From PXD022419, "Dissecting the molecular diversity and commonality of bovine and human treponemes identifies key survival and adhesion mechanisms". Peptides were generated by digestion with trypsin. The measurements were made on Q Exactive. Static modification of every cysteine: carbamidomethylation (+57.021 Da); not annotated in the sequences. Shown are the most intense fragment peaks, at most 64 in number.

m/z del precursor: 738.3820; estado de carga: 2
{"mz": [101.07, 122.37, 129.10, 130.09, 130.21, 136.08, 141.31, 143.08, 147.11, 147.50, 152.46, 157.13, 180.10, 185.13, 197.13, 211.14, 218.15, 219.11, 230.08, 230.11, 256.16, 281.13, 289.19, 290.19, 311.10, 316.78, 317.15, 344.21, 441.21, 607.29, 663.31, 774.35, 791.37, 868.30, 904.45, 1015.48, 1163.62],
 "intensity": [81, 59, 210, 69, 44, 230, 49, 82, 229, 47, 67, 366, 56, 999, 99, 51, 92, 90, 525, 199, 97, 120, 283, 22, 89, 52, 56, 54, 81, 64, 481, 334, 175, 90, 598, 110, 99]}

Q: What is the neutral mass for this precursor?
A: M = (m/z − 1.00728) × 2 = 1474.749 Da.

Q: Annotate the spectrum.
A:
imm. Q: 101.07
y1-H2O+: 129.10
y1-NH3+: 130.09
int(AA): 143.08
y1+: 147.11
a2+: 157.13
b2+: 185.13
y2+: 218.15
int(TQ): 230.11
b3+: 256.16
y3+: 289.19
int(STQ): 317.15
y7+: 663.31
y8-NH3+: 774.35
y8+: 791.37
y9+: 904.45
y10-NH3+: 1015.48

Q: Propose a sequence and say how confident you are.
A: IAASTQLQGGMEAAK
Assignment confidence: high
Other possibilities: none